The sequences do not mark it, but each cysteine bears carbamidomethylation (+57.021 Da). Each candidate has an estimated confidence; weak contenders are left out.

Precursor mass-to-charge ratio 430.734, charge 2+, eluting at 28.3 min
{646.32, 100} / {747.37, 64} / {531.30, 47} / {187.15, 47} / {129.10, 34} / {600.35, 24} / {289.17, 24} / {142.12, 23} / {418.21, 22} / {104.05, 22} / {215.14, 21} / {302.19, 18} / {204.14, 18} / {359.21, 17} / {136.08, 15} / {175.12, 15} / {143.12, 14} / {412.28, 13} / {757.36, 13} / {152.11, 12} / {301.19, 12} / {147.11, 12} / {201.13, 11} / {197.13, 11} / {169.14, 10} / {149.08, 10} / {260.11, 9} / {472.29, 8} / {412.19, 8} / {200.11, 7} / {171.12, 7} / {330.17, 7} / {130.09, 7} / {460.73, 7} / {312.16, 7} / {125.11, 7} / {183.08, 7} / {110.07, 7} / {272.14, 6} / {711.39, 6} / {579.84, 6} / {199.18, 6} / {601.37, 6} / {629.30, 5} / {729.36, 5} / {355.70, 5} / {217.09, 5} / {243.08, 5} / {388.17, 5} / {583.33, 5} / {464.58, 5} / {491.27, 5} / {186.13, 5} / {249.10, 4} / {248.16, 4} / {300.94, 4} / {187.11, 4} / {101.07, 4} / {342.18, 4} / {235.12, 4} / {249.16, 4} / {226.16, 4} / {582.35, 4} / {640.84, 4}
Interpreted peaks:
- 175.12: y1 +R
- 289.17: y2 +N
- 418.21: y3 +E
- 531.30: y4 +I
- 646.32: y5 +D
- 747.37: y6 +T
- 215.14: b2 +LT
- 330.17: b3 +D
- 272.14: y2-NH3
- 629.30: y5-NH3
- 729.36: y6-H2O
- 197.13: b2-H2O
- 312.16: b3-H2O
- 187.15: a2
- 217.09: internal-TD
Candidates:
1. LTDIENR (confidence 99%)
Formula: C35H61N11O14
Theoretical neutral mass: 859.4399 Da
Share of listed intensity explained: 46%
Source protein: DNA polymerase I (polA, A0AAW9K2K1)
Neutral mass: 859.453 Da

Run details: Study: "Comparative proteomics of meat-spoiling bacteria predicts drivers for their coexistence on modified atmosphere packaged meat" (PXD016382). Sample details: material: bacterial cells; medium: meat simulation medium; time: exponential growth phase. Proteins were subjected to digestion with trypsin. Instrument: Q Exactive HF-X; fragmentation: HCD.